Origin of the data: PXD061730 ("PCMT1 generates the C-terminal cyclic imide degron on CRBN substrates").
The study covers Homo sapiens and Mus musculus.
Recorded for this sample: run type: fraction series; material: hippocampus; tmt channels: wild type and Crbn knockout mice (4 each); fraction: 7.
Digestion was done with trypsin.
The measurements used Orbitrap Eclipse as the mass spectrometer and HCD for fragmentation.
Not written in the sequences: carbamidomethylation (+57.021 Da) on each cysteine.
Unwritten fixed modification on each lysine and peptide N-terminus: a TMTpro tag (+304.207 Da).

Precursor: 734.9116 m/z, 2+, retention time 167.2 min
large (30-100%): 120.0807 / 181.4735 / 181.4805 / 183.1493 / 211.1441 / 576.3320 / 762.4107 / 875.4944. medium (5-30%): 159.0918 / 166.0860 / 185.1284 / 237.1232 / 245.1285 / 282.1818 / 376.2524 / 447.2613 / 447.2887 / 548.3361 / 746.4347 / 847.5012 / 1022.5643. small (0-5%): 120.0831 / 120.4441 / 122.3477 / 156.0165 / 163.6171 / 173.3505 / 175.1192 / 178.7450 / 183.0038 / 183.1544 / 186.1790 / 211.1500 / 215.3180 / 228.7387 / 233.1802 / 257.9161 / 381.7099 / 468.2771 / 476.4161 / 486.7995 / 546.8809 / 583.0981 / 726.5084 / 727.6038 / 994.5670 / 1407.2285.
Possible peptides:
1) AAEWLFPLAF | very strong, 99%
Calculated monoisotopic mass: 1467.8087 Da
Matched intensity: 72%
Bonds covered: 8 of 9
Measured neutral mass: 1467.809 Da
Identified fragments:
120.0807 imm. F
159.0918 imm. W
166.0860 y1
183.1493 internal-PL-CO
185.1284 internal-LA
211.1441 internal-PL
237.1232 y2
245.1285 internal-FP
282.1818 internal-PLA
376.2524 b1
447.2613 y4
447.2887 b2
548.3361 a3
576.3320 b3
762.4107 b4
847.5012 a5
875.4944 b5
994.5670 a6
1022.5643 b6